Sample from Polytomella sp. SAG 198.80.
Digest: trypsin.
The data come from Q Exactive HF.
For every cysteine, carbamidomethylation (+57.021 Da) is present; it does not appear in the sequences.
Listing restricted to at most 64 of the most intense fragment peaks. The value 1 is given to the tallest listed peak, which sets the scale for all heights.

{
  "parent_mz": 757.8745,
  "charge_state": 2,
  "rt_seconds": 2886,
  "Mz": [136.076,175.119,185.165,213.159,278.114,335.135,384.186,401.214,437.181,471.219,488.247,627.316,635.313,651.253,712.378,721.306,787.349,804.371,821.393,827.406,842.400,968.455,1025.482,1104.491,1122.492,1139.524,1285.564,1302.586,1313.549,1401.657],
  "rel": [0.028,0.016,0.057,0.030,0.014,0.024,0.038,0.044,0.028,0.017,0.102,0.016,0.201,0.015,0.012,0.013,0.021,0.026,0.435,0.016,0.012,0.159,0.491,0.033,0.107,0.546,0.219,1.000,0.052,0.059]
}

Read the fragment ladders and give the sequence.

Taking the precursor at m/z 757.8745 with its charge of 2+, we get a neutral mass of 1513.734 Da.

Series: y; read from: C-terminus; start: water plus a proton (19.018):
y1 175.119: +156.101 = R
y3 401.214: +226.095 = possibly E + P (order not shown)
y4 488.247: +87.033 = S
y5 635.313: +147.066 = F
y6 821.393: +186.080 = W
y7 968.455: +147.062 = F
y8 1025.482: +57.027 = G
y9 1139.524: +114.042 = N
y10 1302.586: +163.062 = Y
y11 1401.657: +99.071 = V
Beyond the last y ion, up to the whole peptide (MH+): 113.08 = L/I

From these steps alone: LVYNGFWFS[226.095 Da]R. L stands for leucine or isoleucine, which have the same mass.

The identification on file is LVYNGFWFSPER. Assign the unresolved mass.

Gap 226.095 -> PE (226.095)
Its calculated mass is 1513.735 Da, and the precursor gives 1513.734.

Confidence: 99%
Fragment assignments: {"136.076": "imm. Y", "175.119": "y(1)", "185.165": "a(2)", "213.159": "b(2)", "278.114": "int(YN)", "335.135": "int(YNG)", "384.186": "y(3)-NH3", "401.214": "y(3)", "471.219": "y(4)-NH3", "488.247": "y(4)", "635.313": "y(5)", "804.371": "y(6)-NH3", "821.393": "y(6)", "968.455": "y(7)", "1025.482": "y(8)", "1122.492": "y(9)-NH3", "1139.524": "y(9)", "1285.564": "y(10)-NH3", "1302.586": "y(10)", "1401.657": "y(11)"}